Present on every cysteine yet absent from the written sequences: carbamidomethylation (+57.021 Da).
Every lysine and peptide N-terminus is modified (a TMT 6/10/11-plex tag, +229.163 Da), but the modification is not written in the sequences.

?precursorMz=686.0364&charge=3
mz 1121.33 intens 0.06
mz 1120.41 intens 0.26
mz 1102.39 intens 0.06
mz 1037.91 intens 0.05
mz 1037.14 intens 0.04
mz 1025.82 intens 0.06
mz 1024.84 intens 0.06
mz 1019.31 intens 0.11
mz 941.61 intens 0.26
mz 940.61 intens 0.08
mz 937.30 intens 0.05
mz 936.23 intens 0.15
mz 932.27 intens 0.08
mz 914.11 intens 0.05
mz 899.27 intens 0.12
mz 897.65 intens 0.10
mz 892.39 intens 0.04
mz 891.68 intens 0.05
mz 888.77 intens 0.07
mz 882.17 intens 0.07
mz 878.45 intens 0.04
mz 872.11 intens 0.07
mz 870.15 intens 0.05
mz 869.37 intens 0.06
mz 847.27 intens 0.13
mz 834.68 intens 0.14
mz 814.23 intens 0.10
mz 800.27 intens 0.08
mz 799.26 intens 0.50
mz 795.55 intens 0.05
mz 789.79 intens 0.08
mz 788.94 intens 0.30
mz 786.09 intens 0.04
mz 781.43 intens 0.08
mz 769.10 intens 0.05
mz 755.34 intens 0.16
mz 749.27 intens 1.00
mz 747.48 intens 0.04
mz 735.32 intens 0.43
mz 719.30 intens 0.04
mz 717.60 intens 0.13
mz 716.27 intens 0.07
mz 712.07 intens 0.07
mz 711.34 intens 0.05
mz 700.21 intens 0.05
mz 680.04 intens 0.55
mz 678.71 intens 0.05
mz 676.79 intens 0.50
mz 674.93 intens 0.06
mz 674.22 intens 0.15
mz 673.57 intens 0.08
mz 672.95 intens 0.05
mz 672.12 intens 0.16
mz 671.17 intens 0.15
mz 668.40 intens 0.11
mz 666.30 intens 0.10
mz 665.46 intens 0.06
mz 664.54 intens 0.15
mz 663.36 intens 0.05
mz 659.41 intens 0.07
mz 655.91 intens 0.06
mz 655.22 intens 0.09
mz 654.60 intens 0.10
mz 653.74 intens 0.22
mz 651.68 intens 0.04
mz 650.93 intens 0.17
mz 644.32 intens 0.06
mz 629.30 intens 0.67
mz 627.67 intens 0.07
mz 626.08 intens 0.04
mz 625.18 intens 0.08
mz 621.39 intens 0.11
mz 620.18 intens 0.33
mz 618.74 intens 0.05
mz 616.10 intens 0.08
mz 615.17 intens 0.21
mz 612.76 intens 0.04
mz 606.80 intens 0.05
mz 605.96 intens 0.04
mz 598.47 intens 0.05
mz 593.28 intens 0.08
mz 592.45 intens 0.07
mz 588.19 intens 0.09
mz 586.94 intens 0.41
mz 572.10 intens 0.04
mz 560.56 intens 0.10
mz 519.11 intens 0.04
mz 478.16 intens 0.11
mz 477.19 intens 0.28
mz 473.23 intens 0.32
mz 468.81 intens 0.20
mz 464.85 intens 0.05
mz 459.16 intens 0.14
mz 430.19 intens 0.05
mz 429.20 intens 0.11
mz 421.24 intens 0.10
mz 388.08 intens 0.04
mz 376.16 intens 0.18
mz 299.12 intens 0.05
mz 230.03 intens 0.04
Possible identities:
  AQPVSCFTHLVQANVR	very high
Modifications: only the fixed ones
Chemical formula: C87[13C]4H147N26[15N]O25S
Mass error: -0.6 ppm
Share of listed intensity explained: 43%
Backbone bonds with an ion: 12 of 15
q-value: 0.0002
From protein: Voltage-dependent calcium channel subunit alpha-2/delta-2 (Cacna2d2, Q6PHS9)
Taxon: Mus musculus
Precursor neutral mass: 2055.087 Da
Order not shown by the fragments: P3-V4, L10-V11, N14-V15
Explained peaks: y3 at 388.08, y4 at 459.16, y5 at 586.94, y7 at 799.26, y8 at 936.23, y8²⁺ at 468.81, y9²⁺ at 519.11, y12²⁺ at 716.27, y14²⁺ at 814.23, y15²⁺ at 878.45, b2 at 429.20, b4 at 625.18, b5 at 712.07, b6 at 872.11, b7 at 1019.31, b8 at 1120.41, b8²⁺ at 560.56, b9²⁺ at 629.30, b11²⁺ at 735.32, b13²⁺ at 834.68, b15²⁺ at 941.61, b9-H2O²⁺ at 620.18, b10-H2O²⁺ at 676.79, p-H2O³⁺ at 680.04, b4 13C at 626.08, y7 13C at 800.27, y8 13C at 937.30, b8 13C at 1121.33

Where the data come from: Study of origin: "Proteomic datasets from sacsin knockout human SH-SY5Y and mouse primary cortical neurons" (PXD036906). Sample from Mus musculus. Digestion of the proteins employed trypsin. Fragmented using CID. MS2 resolution: low (0.5 m/z tolerance).